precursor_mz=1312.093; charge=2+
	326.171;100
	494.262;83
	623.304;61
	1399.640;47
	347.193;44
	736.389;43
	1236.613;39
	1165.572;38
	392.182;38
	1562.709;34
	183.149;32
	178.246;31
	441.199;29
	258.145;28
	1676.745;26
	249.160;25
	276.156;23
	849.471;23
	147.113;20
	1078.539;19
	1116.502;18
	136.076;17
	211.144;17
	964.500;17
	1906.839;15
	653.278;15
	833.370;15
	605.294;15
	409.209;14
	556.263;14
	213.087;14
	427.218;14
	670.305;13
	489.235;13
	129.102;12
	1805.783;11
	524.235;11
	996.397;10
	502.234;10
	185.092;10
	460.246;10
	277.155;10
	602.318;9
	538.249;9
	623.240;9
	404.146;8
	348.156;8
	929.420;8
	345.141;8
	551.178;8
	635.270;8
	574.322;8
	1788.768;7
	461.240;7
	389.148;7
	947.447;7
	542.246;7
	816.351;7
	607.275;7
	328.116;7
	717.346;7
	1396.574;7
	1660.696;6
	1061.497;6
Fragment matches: 147.113 = y1 +K; 276.156 = y2 +E; 347.193 = y3 +A; 494.262 = y4 +F; 623.304 = y5 +E; 736.389 = y6 +L; 849.471 = y7 +L; 964.500 = y8 +D; 1078.539 = y9 +N; 1165.572 = y10 +S; 1236.613 = y11 +A; 1399.640 = y12 +M(diox); 1562.709 = y13 +Y; 1676.745 = y14 +N; 1805.783 = y15 +E; 1906.839 = y16 +T; 1116.502 = y19 2+ +PLD; 277.155 = b2 +LY; 392.182 = b3 +D; 489.235 = b4 +P; 602.318 = b5 +L; 717.346 = b6 +D; 129.102 = y1-H2O; 258.145 = y2-H2O; 605.294 = y5-H2O; 1788.768 = y15-NH3; 929.420 = b8-H2O; 249.160 = a2; 461.240 = a4; 574.322 = a5; 183.149 = int(PL-CO); 185.092 = int(DP-CO); 211.144 = int(PL); 213.087 = int(DP); 326.171 = int(DPL); 345.141 = int(TEN); 348.156 = int(EFA); 427.218 = int(PLDT); 441.199 = int(DPLD); 556.263 = int(PLDTE); 670.305 = int(PLDTEN); 136.076 = Imm-Y
Potential peptides: {"LYDPLDTENYM(diox)ASNDLLEFAEK": 0.90}
Mods: dioxidation on M11
Formula: C115H171N25O43S
Bond coverage: 20 of 21
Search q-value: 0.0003
Measured neutral mass: 2622.171 Da
Order taken from the database: L1-Y2

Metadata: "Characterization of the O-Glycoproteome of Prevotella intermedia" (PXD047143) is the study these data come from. This one is from Prevotella intermedia ATCC 25611 = DSM 20706. Conditions of this sample: strain: ATCC 25611. Proteolysis: trypsin. The instrument was Orbitrap Fusion Lumos.